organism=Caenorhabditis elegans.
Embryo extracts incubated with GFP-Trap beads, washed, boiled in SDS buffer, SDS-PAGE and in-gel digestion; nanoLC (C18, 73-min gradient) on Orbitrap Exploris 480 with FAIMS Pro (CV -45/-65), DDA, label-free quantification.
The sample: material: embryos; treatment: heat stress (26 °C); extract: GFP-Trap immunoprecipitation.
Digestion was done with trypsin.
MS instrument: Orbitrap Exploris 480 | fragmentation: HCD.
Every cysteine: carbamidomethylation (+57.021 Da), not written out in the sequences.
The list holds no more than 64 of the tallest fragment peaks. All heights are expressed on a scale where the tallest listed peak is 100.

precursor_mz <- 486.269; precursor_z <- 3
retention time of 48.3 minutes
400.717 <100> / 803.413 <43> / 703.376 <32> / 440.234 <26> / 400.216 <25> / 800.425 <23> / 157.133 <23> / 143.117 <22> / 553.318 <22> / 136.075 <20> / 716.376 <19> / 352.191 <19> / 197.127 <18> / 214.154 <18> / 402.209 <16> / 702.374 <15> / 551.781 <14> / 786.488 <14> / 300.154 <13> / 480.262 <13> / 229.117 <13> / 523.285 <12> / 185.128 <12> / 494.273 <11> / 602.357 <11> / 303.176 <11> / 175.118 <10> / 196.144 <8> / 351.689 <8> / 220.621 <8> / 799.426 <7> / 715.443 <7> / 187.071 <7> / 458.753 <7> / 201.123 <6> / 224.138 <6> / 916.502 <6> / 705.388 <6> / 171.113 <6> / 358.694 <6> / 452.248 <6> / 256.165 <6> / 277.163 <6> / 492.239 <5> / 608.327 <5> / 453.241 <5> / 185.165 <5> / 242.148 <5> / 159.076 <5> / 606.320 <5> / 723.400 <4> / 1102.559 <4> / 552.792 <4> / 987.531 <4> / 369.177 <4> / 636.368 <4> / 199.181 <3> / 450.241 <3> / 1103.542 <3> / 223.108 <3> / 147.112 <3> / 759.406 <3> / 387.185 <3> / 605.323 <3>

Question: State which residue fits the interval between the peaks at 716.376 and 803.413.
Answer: Here the gap is 87.037, a match for serine (S) with its residue mass of 87.032.

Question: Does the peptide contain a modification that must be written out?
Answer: Modifications to report: none.

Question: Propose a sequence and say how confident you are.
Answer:
* QLLDALSYLHQR (0.99)

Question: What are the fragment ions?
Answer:
136.075: imm(Y)
157.133: int(AL-CO)
159.076: int(DA-CO)
175.118: y_1
185.128: int(AL)
187.071: int(DA)
201.123: int(LS)
214.154: a_2
220.621: y_3++
224.138: b_2-H2O
229.117: int(LD)
242.148: b_2
277.163: y_4++
300.154: int(LDA)
303.176: y_2
358.694: y_5++
387.185: int(DALS)
402.209: y_6++
440.234: y_3
450.241: y_7-NH3++
452.248: b_4-H2O
458.753: y_7++
480.262: precursor-H2O+++
494.273: y_8++
523.285: b_5-H2O
551.781: y_9++
553.318: y_4
608.327: y_10++
636.368: b_6-H2O
716.376: y_5
723.400: b_7-H2O
803.413: y_6
916.502: y_7
987.531: y_8
1102.559: y_9